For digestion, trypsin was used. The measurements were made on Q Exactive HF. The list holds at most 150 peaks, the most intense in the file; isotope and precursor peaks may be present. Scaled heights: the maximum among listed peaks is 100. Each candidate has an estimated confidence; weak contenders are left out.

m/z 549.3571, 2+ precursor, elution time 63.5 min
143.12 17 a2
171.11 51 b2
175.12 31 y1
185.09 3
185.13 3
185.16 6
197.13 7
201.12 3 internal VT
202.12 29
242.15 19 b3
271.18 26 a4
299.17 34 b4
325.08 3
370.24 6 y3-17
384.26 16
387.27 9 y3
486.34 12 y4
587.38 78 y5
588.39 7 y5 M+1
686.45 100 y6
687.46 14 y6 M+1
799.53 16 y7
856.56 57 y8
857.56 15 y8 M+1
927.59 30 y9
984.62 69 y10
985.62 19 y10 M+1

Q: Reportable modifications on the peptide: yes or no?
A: Modifications to report: none.

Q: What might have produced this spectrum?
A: IGAGLVTVLVR
Reliability: near certain

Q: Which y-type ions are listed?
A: y1, y3, y4, y5, y6, y7, y8, y9 and y10.

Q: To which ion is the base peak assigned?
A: The m/z 686.45 peak is y6, meaning the last 6 residues (VTVLVR), charge 1+.